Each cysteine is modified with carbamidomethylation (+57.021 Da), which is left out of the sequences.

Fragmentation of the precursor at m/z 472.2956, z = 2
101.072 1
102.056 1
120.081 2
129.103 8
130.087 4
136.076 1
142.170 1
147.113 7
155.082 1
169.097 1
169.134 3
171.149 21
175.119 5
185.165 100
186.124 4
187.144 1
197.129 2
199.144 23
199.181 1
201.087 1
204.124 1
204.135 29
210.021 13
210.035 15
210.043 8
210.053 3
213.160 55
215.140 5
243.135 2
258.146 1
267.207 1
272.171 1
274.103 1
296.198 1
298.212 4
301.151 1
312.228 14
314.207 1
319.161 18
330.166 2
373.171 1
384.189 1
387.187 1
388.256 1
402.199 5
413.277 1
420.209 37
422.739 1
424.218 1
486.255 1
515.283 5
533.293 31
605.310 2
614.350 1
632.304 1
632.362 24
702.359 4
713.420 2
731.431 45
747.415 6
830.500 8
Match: IVVVITDGK
Assignment confidence: confident
Mass error: +1.8 ppm
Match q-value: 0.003
Cleavage: one end was not made by the enzyme
Stretches of unproven order: none
What each peak is:
y1-H2O 129.103
y1-NH3 130.087
y1 147.113
internal VV-CO 171.149
a2 185.165
y2-H2O 186.124
internal IT-CO 187.144
internal IT-H2O 197.129
internal VV 199.144
y2 204.135
b2 213.160
internal IT 215.140
y5-H2O^2+ 258.146
internal TDG 274.103
internal VIT-H2O 296.198
internal VVV 298.212
y3-H2O 301.151
b3 312.228
internal VIT 314.207
y3 319.161
internal ITD 330.166
internal ITDG 387.187
y4-H2O 402.199
internal VVIT 413.277
y4 420.209
y5-H2O 515.283
y5 533.293
y6-H2O 614.350
y6 632.362
y7-H2O 713.420
y7 731.431
y8 830.500

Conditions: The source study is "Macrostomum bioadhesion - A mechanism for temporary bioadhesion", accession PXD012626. Taxon: Macrostomum lignano. Conditions of this sample: strain: DV1; material: tail tissue; extract: deglycosylated. Proteolysis: trypsin. Recorded with HCD fragmentation (instrument: Q Exactive).